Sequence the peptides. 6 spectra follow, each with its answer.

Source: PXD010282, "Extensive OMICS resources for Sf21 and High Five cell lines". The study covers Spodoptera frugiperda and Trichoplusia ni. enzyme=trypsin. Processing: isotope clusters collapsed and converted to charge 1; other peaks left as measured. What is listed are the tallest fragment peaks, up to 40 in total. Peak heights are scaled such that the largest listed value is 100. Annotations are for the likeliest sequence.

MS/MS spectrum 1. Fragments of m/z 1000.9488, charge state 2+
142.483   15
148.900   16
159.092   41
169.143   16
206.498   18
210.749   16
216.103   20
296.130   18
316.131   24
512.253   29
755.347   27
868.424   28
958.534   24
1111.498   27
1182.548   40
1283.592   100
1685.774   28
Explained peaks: y4 (512.253); y6 +NE (755.347); y7 +L (868.424); y9 +DQ (1111.498); y10 +A (1182.548); y11 +T (1283.592); y15 (1685.774); b2 +WE (316.131); imm(W) (159.092)
Peptide: WEDSSLTADQLNEMFSK, probability 90%

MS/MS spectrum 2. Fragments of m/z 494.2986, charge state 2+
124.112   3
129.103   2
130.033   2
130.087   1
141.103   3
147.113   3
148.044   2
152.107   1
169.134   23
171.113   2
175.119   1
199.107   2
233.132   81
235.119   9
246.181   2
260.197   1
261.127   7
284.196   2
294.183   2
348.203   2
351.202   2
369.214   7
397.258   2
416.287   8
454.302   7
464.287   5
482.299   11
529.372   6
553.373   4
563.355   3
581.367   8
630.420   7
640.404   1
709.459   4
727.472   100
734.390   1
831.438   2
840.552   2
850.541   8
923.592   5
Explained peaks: y1 +K (147.113); y2 +V (246.181); y4 +GL (416.287); y5 +I (529.372); y6 +T (630.420); y7 +P (727.472); y8 +I (840.552); b2 +M[+15.9949]I (261.127); y1-H2O (129.103); y1-NH3 (130.087); y7-H2O (709.459); b3-CH4SO (294.183); a2 (233.132); int IG (171.113); int PT (199.107); int IGL (284.196); int PTIG (369.214); int PTIGL (482.299); int PTIGLV (581.367)
Peptide: M[+15.9949]IPTIGLVK, probability 99%

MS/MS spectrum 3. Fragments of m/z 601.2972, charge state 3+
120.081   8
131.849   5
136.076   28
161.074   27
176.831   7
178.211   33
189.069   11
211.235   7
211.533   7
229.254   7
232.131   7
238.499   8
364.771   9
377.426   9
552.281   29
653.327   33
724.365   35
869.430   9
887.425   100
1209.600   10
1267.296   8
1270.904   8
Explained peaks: y6 (552.281); y7 +T (653.327); y8 +A (724.365); y9 +Y (887.425); b2 +GM (189.069); y9-H2O (869.430); a2 (161.074); imm(Y) (136.076)
Peptide: GMADLVNTIYATGGGAYK, probability 90%

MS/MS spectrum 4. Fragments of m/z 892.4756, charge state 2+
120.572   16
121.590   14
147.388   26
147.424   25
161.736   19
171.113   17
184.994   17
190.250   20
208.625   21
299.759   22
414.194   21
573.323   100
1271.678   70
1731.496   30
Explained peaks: y5 (573.323); y12 (1271.678); b2 +VA (171.113); b4 +EN (414.194)
Peptide: VAENVGIDKGDIPDLTK, probability 90%

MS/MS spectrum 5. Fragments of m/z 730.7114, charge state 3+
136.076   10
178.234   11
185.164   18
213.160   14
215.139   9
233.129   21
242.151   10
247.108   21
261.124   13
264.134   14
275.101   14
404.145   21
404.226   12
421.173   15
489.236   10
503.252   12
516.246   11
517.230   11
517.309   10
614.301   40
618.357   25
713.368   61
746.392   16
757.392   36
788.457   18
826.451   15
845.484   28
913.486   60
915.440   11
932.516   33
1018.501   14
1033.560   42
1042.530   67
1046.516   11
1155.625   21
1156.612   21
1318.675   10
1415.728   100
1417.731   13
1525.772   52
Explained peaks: y4++ (264.134); y5 +S (614.301); y6 +V (713.368); y7 +I (826.451); y8 +S (913.486); y9 +E (1042.530); y10 +L (1155.625); y11 +Y (1318.675); y12 +P (1415.728); b3 +QYE (421.173); y13-H2O (1525.772); b2-NH3 (275.101); b3-NH3 (404.145); b4-H2O (516.246); b4-NH3 (517.230); b6-H2O (757.392); int IV-CO (185.164); int IV (213.160); int PY-CO (233.129); int LQ (242.151); int PY (261.124); int PYLE (503.252); imm(Y) (136.076)
Peptide: QYEILQPYLESIVSSHQR, probability 99%

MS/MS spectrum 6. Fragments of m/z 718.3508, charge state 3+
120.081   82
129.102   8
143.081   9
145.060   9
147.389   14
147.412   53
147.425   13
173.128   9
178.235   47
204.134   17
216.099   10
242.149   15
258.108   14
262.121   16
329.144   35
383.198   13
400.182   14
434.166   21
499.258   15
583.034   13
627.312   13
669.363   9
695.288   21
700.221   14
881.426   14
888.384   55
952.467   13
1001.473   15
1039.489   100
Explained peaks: y2 +GK (204.134); y7 (881.426); y8 +A (952.467); y9 +S (1039.489); b2 +IQ (242.149); b8 (888.384); b9 +L (1001.473); y1-H2O (129.102); int EQ (258.108); imm(F) (120.081)
Peptide: IQGQNAEM[+15.9949]LLSAC[+57.0215]EQFLGK, probability 90%